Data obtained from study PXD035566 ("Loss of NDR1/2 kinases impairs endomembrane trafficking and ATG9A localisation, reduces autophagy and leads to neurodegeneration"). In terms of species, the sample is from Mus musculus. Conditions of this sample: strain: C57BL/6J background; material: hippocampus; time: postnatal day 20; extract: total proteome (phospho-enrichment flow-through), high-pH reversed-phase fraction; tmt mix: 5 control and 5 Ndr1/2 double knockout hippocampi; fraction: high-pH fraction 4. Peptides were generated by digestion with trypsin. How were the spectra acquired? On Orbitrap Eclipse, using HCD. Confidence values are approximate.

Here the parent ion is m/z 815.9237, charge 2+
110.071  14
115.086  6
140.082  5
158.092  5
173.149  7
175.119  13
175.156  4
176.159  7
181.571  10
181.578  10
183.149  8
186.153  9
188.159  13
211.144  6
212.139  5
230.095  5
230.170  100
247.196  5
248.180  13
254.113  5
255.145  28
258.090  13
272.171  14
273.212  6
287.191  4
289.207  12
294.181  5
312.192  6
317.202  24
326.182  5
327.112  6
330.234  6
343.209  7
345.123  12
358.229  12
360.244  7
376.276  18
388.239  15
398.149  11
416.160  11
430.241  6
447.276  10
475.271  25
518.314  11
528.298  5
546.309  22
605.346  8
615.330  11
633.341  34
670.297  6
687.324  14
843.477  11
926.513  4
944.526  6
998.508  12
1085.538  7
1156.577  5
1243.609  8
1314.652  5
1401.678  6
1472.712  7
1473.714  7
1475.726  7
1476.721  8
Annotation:
cleaved tag 230.170
b5+ 633.341
y2-NH3+ 255.145
b3+ 475.271
b1+ 317.202
b4+ 546.309
b2+ 388.239
y2+ 272.171
y6+ 687.324
int PC[Carbamidomethyl] 258.090
y1+ 175.119
a1+ 289.207
int PC[Carbamidomethyl]S 345.123
y9+ 998.508
int PC[Carbamidomethyl]SA 416.160
b5-H2O+ 615.330
a4+ 518.314
b7+ 843.477
a3+ 447.276
a5+ 605.346
int PL-CO 183.149
y12+ 1243.609
a2+ 360.244
y3+ 343.209
y10+ 1085.538
int PLT 312.192
int PL 211.144
b8+ 944.526
int PC[Carbamidomethyl]S-H2O 327.112
y4+ 430.241
y6-NH3+ 670.297
int PC[Carbamidomethyl]-CO 230.095
y13+ 1314.652
y1-NH3+ 158.092
int PLT-H2O 294.181
y3-NH3+ 326.182
b4-H2O+ 528.298
y11+ 1156.577
b8-H2O+ 926.513
Likeliest peptide: [TMT6plex]-SASASPLTPC[Carbamidomethyl]SAPR (prob. 99%)
PTMs: a TMT 6/10/11-plex tag on the N-terminus and carbamidomethylation on C10
Formula: C65[13C]4H116N19[15N]O23S
Precursor mass error: -1.2 ppm
Share of listed intensity explained: 71%
Organism: Mus musculus
Observed mass: 1629.833 Da